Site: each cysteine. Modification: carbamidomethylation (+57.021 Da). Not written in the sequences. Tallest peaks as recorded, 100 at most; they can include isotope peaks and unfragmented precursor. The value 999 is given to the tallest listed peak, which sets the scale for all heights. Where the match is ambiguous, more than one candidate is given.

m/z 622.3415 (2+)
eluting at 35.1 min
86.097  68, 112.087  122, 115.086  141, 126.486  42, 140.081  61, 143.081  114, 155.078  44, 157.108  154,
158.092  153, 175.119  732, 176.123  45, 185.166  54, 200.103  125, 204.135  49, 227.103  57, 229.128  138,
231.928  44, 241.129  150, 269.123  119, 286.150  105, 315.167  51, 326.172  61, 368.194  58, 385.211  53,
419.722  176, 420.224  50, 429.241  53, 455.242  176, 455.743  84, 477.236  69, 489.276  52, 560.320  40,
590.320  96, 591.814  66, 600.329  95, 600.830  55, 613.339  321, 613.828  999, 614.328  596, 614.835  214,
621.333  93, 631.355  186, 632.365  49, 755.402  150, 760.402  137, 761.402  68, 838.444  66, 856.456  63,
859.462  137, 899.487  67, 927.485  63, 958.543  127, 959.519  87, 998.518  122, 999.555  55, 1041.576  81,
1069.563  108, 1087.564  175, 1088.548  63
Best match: REVVEAATAAAR, probability 99%
Calculated mass: 1242.6680 Da | Error: +0.3 ppm | Backbone bonds with an ion: 11 of 11 | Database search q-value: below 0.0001 | Species: Streptococcus pneumoniae | Observed mass: 1242.668 Da | Order not shown by the fragments: none
Fragment ions: Imm-R-NH3 (112.087) | internal AA-CO (115.086) | internal AA (143.081) | y1-H2O (157.108) | y1-NH3 (158.092) | y1 (175.119) | y1+i (176.123) | y2-NH3 (229.128) | b2-NH3 (269.123) | b2 (286.150) | internal AATA (315.167) | b3-NH3 (368.194) | b8-H2O²⁺ (419.722) | b8-H2O²⁺+i (420.224) | b9-H2O²⁺ (455.242) | b9-H2O²⁺+i (455.743) | y5 (489.276) | y6 (560.320) | b5 (613.339) | parent-NH3²⁺ (613.828) | parent-NH3²⁺+i (614.328) | parent-NH3²⁺+2i (614.835) | y7 (631.355) | b7 (755.402) | y8 (760.402) | y8+i (761.402) | b8-H2O (838.444) | b8 (856.456) | y9 (859.462) | b9 (927.485) | y10 (958.543) | b10 (998.518) | a11 (1041.576) | b11 (1069.563) | y11 (1087.564)

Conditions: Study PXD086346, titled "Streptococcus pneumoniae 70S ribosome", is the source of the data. The origin of the sample is Streptococcus pneumoniae TIGR4. Conditions of this sample: strain: TIGR4; material: purified 70S ribosome; extract: in-gel trypsin digest, three gel slices. Enzymatic digestion was performed using trypsin. The spectra were recorded on Q Exactive HF.